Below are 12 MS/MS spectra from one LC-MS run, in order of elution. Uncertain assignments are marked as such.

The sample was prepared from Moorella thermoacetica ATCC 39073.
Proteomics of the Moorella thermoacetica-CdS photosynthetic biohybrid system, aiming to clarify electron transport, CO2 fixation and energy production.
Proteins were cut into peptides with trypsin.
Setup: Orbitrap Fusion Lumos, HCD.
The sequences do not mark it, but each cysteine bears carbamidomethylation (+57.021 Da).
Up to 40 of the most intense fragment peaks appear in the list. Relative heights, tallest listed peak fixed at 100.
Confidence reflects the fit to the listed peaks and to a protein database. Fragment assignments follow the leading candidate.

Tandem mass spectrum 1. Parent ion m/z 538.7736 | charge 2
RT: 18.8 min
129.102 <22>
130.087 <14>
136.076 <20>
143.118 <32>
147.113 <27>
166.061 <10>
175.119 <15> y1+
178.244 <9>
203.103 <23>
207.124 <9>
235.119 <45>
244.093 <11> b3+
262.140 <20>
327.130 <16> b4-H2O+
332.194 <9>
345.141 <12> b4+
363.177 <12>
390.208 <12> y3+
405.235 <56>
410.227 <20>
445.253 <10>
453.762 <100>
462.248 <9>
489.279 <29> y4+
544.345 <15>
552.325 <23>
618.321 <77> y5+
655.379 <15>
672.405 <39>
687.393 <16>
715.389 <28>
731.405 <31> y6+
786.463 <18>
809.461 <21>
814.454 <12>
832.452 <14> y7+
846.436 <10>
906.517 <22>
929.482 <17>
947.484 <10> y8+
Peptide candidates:
  AGDTIEVQSR picked at isotope +1, 99%
Monoisotopic mass: 1074.5306 Da | Backbone bonds with an ion: 7 of 9 | Precursor neutral mass: 1075.533 Da (M+1 peak)

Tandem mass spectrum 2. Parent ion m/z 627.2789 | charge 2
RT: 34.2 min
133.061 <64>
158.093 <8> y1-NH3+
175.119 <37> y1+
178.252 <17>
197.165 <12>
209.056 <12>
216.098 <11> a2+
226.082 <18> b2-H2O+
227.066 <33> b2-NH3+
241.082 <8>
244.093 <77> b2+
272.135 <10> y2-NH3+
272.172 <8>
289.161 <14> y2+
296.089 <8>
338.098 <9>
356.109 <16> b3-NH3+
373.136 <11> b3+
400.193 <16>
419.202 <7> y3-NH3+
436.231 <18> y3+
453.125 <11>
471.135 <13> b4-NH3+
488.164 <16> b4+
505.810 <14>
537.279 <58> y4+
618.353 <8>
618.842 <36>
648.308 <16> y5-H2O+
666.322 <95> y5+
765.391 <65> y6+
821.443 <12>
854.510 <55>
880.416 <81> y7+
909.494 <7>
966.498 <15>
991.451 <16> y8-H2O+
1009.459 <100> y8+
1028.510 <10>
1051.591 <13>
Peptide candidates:
  DQEDVETFNR picked at isotope +1, 99%
Monoisotopic mass: 1251.5368 Da | Backbone bonds with an ion: 8 of 9 | Precursor neutral mass: 1252.543 Da (M+1 peak)

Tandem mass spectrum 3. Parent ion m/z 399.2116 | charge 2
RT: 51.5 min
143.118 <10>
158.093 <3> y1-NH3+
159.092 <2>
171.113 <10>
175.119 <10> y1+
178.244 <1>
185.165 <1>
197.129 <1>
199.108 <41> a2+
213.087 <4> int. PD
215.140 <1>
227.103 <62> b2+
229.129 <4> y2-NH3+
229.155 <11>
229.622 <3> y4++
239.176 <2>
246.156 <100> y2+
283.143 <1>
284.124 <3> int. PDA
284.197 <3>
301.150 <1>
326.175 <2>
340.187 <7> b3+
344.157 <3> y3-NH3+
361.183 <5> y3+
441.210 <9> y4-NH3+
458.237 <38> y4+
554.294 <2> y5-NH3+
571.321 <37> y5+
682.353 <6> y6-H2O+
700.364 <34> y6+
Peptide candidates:
  PELPDAR, 99%
Monoisotopic mass: 796.4079 Da | Backbone bonds with an ion: 6 of 6 | Precursor neutral mass: 796.409 Da

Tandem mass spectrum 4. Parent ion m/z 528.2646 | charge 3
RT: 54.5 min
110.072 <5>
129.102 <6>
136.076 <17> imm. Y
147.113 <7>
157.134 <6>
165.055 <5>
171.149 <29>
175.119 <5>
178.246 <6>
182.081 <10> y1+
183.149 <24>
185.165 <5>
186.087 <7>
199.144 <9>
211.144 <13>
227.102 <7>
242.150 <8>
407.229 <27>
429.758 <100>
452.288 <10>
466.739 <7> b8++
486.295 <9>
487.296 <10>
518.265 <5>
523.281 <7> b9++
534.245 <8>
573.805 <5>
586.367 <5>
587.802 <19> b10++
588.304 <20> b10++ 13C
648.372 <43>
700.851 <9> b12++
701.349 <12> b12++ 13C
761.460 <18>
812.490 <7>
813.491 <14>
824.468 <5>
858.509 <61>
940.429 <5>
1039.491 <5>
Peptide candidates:
  RRDGNYGLIEPEY picked at isotope +1, 75%
  something unlisted, 25%
Precursor neutral mass: 1581.772 Da (M+1 peak)

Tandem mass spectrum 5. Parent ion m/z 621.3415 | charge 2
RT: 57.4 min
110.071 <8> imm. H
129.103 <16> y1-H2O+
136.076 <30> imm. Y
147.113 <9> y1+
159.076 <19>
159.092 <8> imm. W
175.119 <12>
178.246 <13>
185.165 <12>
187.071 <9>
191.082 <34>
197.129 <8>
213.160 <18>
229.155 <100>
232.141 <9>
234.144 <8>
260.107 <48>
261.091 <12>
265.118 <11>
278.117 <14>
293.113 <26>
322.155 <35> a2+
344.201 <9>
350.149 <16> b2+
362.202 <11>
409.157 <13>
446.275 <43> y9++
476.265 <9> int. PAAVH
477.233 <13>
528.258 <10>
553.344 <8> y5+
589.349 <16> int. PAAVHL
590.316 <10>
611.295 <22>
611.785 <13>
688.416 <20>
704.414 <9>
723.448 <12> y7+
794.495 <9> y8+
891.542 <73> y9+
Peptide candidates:
  YWPAAVHLVGK picked at isotope +1, 90%
Monoisotopic mass: 1239.6764 Da | Backbone bonds with an ion: 5 of 10 | Precursor neutral mass: 1240.668 Da (M+1 peak)

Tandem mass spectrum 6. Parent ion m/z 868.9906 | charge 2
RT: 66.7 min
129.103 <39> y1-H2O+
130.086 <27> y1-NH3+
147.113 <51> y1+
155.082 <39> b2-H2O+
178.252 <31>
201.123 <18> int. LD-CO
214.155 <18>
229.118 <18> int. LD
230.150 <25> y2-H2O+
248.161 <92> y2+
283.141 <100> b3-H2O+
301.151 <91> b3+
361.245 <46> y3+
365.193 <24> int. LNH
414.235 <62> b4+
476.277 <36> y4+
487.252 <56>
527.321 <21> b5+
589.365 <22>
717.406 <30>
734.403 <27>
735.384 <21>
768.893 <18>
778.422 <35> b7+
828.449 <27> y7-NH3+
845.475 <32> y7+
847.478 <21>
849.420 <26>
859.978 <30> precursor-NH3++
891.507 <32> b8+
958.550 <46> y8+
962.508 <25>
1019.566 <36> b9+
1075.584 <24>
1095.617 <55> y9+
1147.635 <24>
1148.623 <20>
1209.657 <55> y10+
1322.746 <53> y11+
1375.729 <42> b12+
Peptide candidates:
  ATQILNHLQQLDLTK picked at isotope +1, 99%
Monoisotopic mass: 1734.9628 Da | Backbone bonds with an ion: 11 of 14 | Precursor neutral mass: 1735.967 Da (M+1 peak)

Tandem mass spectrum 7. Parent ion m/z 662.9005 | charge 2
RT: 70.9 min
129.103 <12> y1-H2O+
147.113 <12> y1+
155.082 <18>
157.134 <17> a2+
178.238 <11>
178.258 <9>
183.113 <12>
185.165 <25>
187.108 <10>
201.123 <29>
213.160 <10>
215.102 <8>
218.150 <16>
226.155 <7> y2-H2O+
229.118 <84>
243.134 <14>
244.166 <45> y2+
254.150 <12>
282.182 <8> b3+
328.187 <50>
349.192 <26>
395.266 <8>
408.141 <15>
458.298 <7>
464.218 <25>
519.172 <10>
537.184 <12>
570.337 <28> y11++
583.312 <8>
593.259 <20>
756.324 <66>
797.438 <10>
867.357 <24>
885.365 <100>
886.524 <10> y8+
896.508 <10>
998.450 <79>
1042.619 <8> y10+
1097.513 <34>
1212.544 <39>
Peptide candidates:
  ALPGVTEVTLVPK picked at isotope +1, 85%
  something unlisted, 15%
Monoisotopic mass: 1322.7810 Da | Backbone bonds with an ion: 5 of 12 | Precursor neutral mass: 1323.786 Da (M+1 peak)

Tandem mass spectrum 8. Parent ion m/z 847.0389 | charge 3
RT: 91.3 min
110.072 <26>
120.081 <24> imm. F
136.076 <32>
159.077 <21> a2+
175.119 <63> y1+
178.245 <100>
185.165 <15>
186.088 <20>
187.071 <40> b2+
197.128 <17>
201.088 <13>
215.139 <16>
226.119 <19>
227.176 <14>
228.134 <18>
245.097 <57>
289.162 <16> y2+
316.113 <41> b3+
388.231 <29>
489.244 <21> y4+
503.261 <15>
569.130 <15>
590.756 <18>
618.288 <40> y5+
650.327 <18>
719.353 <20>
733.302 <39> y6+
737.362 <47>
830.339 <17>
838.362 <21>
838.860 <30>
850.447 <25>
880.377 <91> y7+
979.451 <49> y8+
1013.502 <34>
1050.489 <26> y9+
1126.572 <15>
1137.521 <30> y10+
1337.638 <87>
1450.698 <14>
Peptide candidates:
  GEEITDEVMDGPQSAVFDEAENR picked at isotope +1, 99%
Monoisotopic mass: 2537.0864 Da | Backbone bonds with an ion: 11 of 22 | From protein: Ornithine carbamoyltransferase (Moth_2286, Q2RG66) | Residues: 279-301 | Species: Moorella thermoacetica | Precursor neutral mass: 2538.095 Da (M+1 peak)

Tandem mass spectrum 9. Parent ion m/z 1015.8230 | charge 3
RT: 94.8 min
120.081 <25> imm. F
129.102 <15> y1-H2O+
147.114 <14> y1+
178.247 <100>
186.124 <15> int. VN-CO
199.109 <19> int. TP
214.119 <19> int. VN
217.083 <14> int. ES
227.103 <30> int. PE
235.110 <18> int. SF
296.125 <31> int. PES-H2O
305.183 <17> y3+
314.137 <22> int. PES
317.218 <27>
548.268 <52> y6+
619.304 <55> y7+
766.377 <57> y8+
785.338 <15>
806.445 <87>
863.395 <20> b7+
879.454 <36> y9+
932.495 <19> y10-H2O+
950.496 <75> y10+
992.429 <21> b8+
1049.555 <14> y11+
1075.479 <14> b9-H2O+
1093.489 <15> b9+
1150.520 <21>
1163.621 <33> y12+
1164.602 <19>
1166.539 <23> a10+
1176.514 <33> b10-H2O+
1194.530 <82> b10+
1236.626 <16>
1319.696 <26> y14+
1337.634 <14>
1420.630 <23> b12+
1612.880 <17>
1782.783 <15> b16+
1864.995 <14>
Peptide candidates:
  GEEYRVEETTPESFAGVNVALFAGGEASK picked at isotope +1, 99%
Monoisotopic mass: 3043.4411 Da | Backbone bonds with an ion: 16 of 28 | From protein: Aspartate-semialdehyde dehydrogenase (asd, Q2RJK9) | Residues: 49-77 | Species: Moorella thermoacetica | Precursor neutral mass: 3044.447 Da (M+1 peak)

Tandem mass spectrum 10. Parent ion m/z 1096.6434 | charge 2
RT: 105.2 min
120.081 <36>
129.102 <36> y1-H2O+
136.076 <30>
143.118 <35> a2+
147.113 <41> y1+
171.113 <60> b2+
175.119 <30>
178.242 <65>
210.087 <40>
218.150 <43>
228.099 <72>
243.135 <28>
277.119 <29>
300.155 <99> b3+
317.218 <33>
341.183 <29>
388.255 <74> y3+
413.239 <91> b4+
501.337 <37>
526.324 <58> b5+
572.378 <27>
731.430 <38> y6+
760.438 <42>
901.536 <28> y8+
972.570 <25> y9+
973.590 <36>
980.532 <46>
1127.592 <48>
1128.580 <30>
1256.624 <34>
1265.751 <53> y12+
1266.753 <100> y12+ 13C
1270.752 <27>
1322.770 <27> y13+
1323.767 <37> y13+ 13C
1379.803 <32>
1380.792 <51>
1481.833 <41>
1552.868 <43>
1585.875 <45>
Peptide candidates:
  AVELLLATGGPPVAGITLEQLK picked at isotope +2, 98%
Monoisotopic mass: 2189.2671 Da | Backbone bonds with an ion: 11 of 21 | Precursor neutral mass: 2191.272 Da (M+2 peak)

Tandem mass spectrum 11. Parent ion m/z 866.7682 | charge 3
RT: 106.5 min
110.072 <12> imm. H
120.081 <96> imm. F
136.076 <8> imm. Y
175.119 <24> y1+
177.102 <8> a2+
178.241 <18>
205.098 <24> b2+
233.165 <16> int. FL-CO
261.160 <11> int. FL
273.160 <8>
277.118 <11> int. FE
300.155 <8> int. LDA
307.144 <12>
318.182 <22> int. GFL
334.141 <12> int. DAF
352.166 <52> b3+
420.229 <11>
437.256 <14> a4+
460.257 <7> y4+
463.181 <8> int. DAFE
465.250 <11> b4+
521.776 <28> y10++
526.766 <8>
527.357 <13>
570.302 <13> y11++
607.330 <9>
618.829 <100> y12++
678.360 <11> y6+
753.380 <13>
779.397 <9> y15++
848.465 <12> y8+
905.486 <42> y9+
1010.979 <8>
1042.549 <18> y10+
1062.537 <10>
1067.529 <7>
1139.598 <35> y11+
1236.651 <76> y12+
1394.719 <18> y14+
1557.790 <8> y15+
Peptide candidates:
  FGFLLDAFEYGTPPHGGIAFGLDR picked at isotope +1, 99%
Monoisotopic mass: 2596.2751 Da | Backbone bonds with an ion: 13 of 23 | Precursor neutral mass: 2597.283 Da (M+1 peak)

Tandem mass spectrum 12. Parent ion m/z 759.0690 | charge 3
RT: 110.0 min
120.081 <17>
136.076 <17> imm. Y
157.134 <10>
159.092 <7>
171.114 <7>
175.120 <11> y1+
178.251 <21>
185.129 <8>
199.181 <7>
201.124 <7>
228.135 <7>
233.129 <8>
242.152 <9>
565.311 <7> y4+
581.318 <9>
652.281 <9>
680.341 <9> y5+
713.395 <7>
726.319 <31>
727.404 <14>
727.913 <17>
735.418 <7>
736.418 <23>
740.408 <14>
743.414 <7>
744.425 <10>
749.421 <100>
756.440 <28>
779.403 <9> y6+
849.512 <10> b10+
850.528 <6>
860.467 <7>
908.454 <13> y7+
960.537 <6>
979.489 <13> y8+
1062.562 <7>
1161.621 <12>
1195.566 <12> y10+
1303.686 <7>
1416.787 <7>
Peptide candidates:
  VPGIAAIAVGMVSEAEVDYNLR picked at isotope +1, 90%
Monoisotopic mass: 2273.1726 Da | Backbone bonds with an ion: 8 of 21 | Precursor neutral mass: 2274.185 Da (M+1 peak)